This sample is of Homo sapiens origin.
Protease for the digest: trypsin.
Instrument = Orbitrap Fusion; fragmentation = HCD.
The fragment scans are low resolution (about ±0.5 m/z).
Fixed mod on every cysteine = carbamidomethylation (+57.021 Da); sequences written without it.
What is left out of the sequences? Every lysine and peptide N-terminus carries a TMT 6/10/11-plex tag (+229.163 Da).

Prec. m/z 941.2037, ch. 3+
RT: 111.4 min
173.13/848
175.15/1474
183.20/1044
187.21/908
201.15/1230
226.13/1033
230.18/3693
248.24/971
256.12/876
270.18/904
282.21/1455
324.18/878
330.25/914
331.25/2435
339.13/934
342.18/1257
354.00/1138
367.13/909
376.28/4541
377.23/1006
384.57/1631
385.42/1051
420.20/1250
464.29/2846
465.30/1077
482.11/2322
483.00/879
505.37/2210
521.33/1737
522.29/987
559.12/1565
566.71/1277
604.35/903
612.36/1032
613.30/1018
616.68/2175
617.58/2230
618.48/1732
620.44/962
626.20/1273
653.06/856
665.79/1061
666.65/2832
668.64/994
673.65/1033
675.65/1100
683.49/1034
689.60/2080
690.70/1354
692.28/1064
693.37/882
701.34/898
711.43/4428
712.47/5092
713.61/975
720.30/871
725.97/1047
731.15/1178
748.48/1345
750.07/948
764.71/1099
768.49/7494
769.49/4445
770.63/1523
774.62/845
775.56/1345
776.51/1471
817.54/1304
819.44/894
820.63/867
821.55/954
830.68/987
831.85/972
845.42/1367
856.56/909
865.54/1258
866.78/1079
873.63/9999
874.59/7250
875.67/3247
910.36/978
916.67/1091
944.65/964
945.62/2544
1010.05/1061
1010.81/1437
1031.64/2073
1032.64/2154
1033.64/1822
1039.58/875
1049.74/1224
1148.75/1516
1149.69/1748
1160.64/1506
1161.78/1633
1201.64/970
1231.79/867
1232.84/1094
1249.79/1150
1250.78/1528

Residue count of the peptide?
A total of 24 residues.

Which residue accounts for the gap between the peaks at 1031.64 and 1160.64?
The spacing comes out at 129.00. That corresponds to glutamate (E), residue mass 129.04.

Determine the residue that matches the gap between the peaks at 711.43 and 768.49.
Observed 57.06, residue mass 57.02, matched to glycine (G).

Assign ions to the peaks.
376.28 y1+, 505.37 y2+, 618.48 y3+, 689.60 y4+, 776.51 y5+, 873.63 y6+, 944.65 y7+, 1031.64 y8+, 1160.64 y9+, 331.25 b1+, 612.36 b4+, 711.43 b5+, 768.49 b6+, 865.54 b7+, 1148.75 b10+, 1249.79 b11+, 856.56 y6-NH3+, 683.49 a5+, 377.23 y1+ isotope, 769.49 b6+ isotope

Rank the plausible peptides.
TPPSVGPPSVTVVTLESAPSALEK
Estimated probability: 0.99

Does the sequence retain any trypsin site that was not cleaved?
None present.